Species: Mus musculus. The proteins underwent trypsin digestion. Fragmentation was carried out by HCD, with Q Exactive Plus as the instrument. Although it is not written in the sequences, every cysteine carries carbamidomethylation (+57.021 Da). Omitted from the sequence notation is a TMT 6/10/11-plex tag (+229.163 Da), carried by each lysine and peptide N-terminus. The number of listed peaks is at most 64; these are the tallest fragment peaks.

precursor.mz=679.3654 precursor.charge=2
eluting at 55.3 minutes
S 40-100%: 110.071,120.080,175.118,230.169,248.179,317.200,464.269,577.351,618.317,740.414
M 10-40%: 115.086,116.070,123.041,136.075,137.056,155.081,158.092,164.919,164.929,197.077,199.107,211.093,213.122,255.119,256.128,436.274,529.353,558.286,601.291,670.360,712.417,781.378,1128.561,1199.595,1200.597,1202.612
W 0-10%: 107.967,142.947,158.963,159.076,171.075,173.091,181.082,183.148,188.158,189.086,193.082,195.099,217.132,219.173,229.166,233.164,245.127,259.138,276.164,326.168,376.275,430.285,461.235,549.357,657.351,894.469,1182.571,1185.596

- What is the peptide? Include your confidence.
  SFLYPGTSTR
Chance of being right: 99%
Not ruled out: nothing close

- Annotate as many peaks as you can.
  tag ion	230.169
b3	577.351
y1	175.118
b4	740.414
b1	317.200
b2	464.269
imm. F	120.080
y6	618.317
imm. Y	136.075
internal-PG	155.081
y1-NH3	158.092
y6-NH3	601.291
y7	781.378
a2	436.274
p-H2O(2+)	670.360
a4	712.417
internal-PGT	256.128
a3	549.357
internal-GT	159.076
y8	894.469
y2-NH3	259.138
internal-TS-H2O	171.075
y2	276.164
internal-TS	189.086

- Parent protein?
  Denticleless protein homolog (Dtl, Q3TLR7), residues 261 to 270.

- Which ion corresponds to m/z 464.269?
  m/z: 464.269 | Ion: b2 | Description: the first 2 residues (SF), charge 1+